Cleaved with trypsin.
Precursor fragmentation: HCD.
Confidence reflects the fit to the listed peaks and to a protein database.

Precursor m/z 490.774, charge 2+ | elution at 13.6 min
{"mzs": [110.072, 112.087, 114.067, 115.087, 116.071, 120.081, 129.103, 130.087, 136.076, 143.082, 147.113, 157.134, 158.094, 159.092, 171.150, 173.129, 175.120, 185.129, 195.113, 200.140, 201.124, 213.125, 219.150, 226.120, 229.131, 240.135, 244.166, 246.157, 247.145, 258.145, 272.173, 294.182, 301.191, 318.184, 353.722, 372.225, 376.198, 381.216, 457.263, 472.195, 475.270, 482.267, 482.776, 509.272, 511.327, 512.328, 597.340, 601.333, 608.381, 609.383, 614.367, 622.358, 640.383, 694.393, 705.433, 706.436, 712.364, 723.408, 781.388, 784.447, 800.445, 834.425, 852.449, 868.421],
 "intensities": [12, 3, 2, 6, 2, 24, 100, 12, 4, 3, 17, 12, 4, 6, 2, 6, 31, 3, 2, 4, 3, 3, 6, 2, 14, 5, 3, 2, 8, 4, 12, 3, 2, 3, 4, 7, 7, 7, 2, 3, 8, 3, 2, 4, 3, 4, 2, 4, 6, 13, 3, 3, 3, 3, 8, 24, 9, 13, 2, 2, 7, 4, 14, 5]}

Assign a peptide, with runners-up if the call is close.
KETLQSFK [very strong]

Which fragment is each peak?
147.113 [y1 +K]; 294.182 [y2 +F]; 381.216 [y3 +S]; 509.272 [y4 +Q]; 622.358 [y5 +L]; 723.408 [y6 +T]; 852.449 [y7 +E]; 258.145 [b2 +KE]; 129.103 [y1-18]; 130.087 [y1-17]; 240.135 [b2-18]; 482.267 [p-17^2]; 120.081 [imm(F)]

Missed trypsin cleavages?
1: after K1.

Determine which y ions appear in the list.
y1, y2, y3, y4, y5, y6 and y7.